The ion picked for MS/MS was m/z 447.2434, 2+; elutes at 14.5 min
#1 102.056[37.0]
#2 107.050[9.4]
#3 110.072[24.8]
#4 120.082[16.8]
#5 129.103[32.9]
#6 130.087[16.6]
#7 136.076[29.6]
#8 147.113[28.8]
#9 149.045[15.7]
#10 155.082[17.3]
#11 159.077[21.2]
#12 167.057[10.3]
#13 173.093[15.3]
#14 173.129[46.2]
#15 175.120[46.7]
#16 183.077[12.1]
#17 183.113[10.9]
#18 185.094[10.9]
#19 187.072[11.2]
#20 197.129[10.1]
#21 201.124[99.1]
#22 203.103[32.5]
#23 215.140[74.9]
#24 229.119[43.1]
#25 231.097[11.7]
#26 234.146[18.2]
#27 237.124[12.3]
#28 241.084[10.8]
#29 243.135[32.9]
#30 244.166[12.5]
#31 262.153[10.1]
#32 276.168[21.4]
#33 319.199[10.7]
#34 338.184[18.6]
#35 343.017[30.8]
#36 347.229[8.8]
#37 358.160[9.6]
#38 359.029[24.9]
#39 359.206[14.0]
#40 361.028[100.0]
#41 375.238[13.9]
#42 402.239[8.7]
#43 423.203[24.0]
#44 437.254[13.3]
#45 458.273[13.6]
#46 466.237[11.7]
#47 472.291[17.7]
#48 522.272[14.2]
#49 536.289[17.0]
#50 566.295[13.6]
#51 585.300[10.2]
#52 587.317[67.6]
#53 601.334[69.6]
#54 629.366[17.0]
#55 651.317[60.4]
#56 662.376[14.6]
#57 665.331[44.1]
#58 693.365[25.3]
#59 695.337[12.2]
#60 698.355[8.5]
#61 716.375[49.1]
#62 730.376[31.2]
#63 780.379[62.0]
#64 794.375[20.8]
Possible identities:
1. LSNLM[Oxidation]TAK | 99%
Chemical formula: C37H68N10O13S
Bonds covered: 4 of 7
Protein match: Sphingosine-1-phosphate lyase 1 (SGPL1, O95470)
Location: 463-470
Organism: Homo sapiens
Order not shown by the fragments: L1-S2, N3-L4, T6-A7
Peak assignments: y1-H2O at 129.103; y1-NH3 at 130.087; y1 at 147.113; a2 at 173.129; b2-H2O at 183.113; b2 at 201.124; y3 at 319.199; y6-H2O++ at 338.184; y4-CH4SO at 402.239; y4 at 466.237; y6-CH4SO at 629.366; y6 at 693.365

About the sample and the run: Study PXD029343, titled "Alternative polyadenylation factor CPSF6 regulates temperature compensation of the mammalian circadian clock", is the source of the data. The sample was sourced from Homo sapiens. Recorded for this sample: strain: U-2 OS; material: cells. Digestion of the proteins employed trypsin. The mass spectrometer used was Q Exactive HF, with HCD as the fragmentation method.